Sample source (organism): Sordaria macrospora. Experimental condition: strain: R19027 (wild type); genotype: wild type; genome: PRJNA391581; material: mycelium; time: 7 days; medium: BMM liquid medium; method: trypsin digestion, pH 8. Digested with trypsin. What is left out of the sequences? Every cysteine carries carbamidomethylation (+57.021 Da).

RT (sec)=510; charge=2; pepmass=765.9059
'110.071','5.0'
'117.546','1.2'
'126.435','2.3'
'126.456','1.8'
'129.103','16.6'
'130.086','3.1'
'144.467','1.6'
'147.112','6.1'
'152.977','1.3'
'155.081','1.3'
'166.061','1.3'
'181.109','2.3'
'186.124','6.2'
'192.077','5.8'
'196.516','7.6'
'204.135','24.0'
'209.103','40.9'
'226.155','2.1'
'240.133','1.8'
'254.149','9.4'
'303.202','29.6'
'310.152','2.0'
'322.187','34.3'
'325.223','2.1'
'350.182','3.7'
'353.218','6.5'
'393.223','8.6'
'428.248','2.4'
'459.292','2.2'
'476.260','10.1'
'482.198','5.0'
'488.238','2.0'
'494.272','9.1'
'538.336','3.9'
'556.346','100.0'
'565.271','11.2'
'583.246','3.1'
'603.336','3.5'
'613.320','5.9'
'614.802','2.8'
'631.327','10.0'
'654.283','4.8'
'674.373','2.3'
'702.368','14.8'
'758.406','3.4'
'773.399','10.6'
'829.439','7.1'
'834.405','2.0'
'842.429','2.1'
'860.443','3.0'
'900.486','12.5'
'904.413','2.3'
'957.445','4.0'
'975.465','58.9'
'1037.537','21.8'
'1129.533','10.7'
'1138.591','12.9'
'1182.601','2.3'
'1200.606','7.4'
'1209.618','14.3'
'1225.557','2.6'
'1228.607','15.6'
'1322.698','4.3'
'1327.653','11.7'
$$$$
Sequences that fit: {"AHLATHAASDPGVVGK": "secure, 99%"}
Modified residues: none | Elemental formula: C66H107N21O21 | Calculated monoisotopic mass: 1529.7950 Da | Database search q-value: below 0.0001 | Neutral mass: 1529.797 Da | Specificity: one end was not made by the enzyme
Assignments: y6 (556.346) | b10 (975.465) | b2 (209.103) | b3 (322.187) | y3 (303.202) | y2 (204.135) | y11 (1037.537) | y1-H2O (129.103) | b13 (1228.607) | b7 (702.368) | y13 (1209.618) | y12 (1138.591) | y10 (900.486) | b12^2 (565.271) | b12 (1129.533) | b8 (773.399) | b5-H2O (476.260) | b6 (631.327) | int. PGV (254.149) | b5 (494.272) | b4 (393.223) | a13 (1200.606) | y9 (829.439) | int. PGVV (353.218) | y2-H2O (186.124) | y1 (147.112) | b6-H2O (613.320) | immonium H (110.071) | y14 (1322.698) | b10-H2O (957.445) | a6 (603.336) | y8 (758.406) | y1-NH3 (130.086) | b9 (860.443) | b13^2 (614.802) | a2 (181.109) | a7 (674.373) | y5 (459.292) | b9-H2O (842.429) | int. ATH (310.152) | b10^2 (488.238) | int. PG (155.081)